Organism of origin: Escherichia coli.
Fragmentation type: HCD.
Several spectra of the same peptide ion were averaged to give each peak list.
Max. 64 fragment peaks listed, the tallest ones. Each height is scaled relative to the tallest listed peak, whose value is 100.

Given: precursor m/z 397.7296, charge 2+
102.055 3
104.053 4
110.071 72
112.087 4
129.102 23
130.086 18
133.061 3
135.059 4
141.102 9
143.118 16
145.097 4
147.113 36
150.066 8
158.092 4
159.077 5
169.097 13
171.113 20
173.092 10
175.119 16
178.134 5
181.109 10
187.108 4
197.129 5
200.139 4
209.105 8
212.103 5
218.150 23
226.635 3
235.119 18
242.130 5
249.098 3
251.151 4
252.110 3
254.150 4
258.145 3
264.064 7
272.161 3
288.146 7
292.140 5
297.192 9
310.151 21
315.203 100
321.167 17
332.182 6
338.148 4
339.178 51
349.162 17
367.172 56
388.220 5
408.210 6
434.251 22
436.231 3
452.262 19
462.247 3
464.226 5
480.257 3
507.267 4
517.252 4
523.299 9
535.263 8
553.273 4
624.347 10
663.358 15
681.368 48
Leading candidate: LGTAHPAK
Reliability: 99%
PTMs: none; Monoisotopic mass: 793.4446 Da; Explained intensity: 73%; Backbone bonds with an ion: 7 of 7; Organism: Escherichia coli
Annotation:
m/z 110.07: imm(H)
m/z 129.10: y1-H2O
m/z 130.09: y1-NH3
m/z 141.10: internal PA-CO
m/z 143.12: a2
m/z 145.10: internal TA-CO
m/z 147.11: y1
m/z 159.08: internal GT
m/z 169.10: internal PA
m/z 171.11: b2
m/z 173.09: internal TA
m/z 181.11: internal AH-CO
m/z 200.14: y2-H2O
m/z 209.11: internal AH
m/z 218.15: y2
m/z 226.64: y4(2+)
m/z 235.12: internal HP
m/z 254.15: b3-H2O
m/z 272.16: b3
m/z 292.14: internal TAH-H2O
m/z 297.19: y3-H2O
m/z 310.15: internal TAH
m/z 315.20: y3
m/z 332.18: y7-H2O(2+)
m/z 367.17: internal GTAH
m/z 434.25: y4-H2O
m/z 452.26: y4
m/z 462.25: b5-H2O
m/z 480.26: b5
m/z 523.30: y5
m/z 624.35: y6
m/z 663.36: y7-H2O
m/z 681.37: y7